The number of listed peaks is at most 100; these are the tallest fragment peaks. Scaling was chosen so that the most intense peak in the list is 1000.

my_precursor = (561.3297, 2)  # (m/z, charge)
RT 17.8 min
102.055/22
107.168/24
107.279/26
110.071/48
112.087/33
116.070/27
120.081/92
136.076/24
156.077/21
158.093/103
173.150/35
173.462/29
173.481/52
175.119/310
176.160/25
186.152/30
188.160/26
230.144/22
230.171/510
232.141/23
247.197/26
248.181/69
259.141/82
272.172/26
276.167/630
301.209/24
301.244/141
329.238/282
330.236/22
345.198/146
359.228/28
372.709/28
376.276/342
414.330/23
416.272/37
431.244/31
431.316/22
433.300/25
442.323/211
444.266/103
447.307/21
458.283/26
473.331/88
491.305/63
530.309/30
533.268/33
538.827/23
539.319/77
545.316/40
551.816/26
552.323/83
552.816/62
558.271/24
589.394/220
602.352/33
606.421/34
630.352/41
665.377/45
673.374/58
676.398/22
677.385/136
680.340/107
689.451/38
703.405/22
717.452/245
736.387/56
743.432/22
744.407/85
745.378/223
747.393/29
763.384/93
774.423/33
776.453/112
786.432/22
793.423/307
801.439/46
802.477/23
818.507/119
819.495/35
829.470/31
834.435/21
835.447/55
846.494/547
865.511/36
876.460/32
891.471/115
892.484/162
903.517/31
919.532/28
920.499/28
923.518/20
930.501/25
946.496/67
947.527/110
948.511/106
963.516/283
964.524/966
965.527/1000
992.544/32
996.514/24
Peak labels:
102.055 E immonium
112.087 R-NH3 immonium
120.081 F immonium
158.093 y1-NH3+
175.119 y1+
230.171 cleaved tag
259.141 y2-NH3+
276.167 y2+
301.244 a1+
329.238 b1+
414.330 a2+
442.323 b2+
533.268 y4+
552.323 p-H2O++
552.816 p-NH3++
589.394 b3+
680.340 y5+
689.451 a4+
717.452 b4+
793.423 y6+
829.470 b5-NH3+
846.494 b5+
Top candidate: [TMT6plex]-VIFQETR (0.99)
PTMs: a TMT 6/10/11-plex tag on the N-terminus
Elemental formula: C48[13C]4H85N12[15N]O14
Calculated mass: 1120.6443 Da
Intensity explained: 40%
Bond coverage: 6 of 6
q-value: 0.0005
Protein: Uncharacterized protein (CHLRE_17g704550v5, A8IPU0)
Species: Chlamydomonas reinhardtii
Order not shown by the fragments: none

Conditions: The biological material was derived from Chlamydomonas reinhardtii. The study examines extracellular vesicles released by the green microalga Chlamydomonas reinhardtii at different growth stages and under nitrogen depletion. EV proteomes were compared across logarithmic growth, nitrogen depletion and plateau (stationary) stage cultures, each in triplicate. Sample details: material: extracellular vesicles from culture medium. Proteolysis: trypsin. Setup: Orbitrap Fusion, HCD.